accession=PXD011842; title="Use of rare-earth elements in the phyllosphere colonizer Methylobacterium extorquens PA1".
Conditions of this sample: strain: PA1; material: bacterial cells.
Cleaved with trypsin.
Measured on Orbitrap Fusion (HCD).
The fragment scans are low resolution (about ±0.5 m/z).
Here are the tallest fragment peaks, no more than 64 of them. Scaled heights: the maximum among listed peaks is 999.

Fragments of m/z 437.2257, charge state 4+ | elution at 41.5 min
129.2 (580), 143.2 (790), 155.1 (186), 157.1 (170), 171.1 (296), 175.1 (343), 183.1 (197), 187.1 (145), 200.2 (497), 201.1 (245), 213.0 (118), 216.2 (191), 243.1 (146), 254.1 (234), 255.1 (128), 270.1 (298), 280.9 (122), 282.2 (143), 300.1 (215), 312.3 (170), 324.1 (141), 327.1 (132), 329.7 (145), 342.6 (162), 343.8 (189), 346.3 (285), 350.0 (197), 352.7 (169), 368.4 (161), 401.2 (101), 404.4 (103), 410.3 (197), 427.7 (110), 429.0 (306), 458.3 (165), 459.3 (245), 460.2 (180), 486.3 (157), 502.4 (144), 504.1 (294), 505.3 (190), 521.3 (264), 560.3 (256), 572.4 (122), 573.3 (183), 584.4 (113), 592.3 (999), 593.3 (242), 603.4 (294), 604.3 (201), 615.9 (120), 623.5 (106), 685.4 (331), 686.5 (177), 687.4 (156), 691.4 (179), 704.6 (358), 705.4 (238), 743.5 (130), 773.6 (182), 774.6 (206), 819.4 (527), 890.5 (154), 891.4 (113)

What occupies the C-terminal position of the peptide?
Arginine (R).

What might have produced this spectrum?
AVSKIEDIADGSTFHR [near certain]

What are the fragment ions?
- a2, 143.2
- y7, 819.4
- y6, 704.6
- y1, 175.1
- b8²⁺, 429.0
- b2, 171.1
- y4, 560.3
- y3, 459.3
- y7²⁺, 410.3
- y2, 312.3
- y6²⁺, 352.7
- y8, 890.5
- y9²⁺, 502.4
- b7, 743.5
- y4²⁺, 280.9
- y8 13C, 891.4

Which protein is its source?
2-oxoglutarate dehydrogenase E1 component (sucA, Q8KTE5), residues 839 to 854 (shared; other genes: 2).